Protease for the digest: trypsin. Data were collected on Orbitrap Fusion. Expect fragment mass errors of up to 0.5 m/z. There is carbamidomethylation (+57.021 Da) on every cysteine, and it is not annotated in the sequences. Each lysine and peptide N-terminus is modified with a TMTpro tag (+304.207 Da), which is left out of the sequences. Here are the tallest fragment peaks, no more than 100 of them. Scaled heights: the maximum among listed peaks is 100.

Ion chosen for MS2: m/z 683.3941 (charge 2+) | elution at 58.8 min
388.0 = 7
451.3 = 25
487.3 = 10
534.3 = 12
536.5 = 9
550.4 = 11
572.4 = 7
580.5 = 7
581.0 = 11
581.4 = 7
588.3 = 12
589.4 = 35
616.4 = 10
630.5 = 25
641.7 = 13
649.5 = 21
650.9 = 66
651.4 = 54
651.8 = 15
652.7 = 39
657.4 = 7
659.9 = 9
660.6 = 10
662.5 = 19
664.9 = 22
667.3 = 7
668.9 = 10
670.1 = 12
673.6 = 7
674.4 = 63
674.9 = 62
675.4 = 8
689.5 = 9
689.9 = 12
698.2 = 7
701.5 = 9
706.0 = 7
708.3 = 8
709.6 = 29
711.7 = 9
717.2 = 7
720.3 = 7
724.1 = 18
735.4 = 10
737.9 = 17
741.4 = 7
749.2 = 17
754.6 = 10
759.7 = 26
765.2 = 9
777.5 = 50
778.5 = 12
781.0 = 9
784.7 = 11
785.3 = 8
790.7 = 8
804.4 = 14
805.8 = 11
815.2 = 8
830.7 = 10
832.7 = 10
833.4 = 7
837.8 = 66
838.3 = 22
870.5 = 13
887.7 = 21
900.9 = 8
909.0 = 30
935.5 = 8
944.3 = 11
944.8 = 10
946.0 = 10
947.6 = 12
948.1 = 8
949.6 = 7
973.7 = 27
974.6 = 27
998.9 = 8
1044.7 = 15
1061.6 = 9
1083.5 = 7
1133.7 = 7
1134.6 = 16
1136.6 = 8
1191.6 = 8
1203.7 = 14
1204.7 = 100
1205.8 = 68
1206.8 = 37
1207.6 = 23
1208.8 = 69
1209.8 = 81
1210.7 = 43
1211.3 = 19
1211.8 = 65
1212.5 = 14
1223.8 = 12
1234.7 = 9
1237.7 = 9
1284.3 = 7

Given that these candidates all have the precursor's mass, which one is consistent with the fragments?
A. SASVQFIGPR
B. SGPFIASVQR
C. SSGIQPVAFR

Select C (SSGIQPVAFR). Count of matched b and y ions: 8 for A, 4 for B and 12 for C.

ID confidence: 99%
Matched peaks: 451.3 -> a2, 536.5 -> b3, 572.4 -> y5-NH3, 589.4 -> y5, 649.5 -> b4, 674.4 -> precursor-H2O²⁺, 777.5 -> b5, 778.5 -> b5+i, 830.7 -> y7, 887.7 -> y8, 973.7 -> b7, 1044.7 -> b8, 1191.6 -> b9